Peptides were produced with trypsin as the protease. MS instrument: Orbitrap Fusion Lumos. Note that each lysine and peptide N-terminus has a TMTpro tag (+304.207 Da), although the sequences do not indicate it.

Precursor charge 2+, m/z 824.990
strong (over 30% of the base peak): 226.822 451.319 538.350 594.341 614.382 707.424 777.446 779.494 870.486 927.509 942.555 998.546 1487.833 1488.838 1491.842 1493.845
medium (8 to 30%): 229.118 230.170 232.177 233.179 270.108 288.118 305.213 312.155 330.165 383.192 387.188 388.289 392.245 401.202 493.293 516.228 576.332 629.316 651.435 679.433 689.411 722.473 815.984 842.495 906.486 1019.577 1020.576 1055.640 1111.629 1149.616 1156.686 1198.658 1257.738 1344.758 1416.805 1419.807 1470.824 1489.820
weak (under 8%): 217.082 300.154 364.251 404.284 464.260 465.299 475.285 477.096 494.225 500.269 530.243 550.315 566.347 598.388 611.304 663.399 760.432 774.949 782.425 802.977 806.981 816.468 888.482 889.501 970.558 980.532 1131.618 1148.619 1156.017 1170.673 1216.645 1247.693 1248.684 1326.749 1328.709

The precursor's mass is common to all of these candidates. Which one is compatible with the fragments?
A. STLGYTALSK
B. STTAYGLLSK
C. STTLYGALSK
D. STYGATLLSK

C
Count of matched b and y ions: 13 for A, 12 for B, 18 for C and 10 for D.

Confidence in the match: high, 99%
Annotation: tag ion at 305.21, a1 at 364.25, b1 at 392.25, y1 at 451.32, a2 at 465.30, b2-H2O at 475.29, b2 at 493.29, y2 at 538.35, a3 at 566.35, b3-H2O at 576.33, b3 at 594.34, y3 at 651.44, a4 at 679.43, b4-H2O at 689.41, b4 at 707.42, y4 at 722.47, y5 at 779.49, p-H2O^2 at 815.98, a5 at 842.50, b5 at 870.49, b6 at 927.51, y6 at 942.56, b7-H2O at 980.53, b7 at 998.55, y7 at 1055.64, b8 at 1111.63, y8 at 1156.69, a9 at 1170.67, b9 at 1198.66, y9 at 1257.74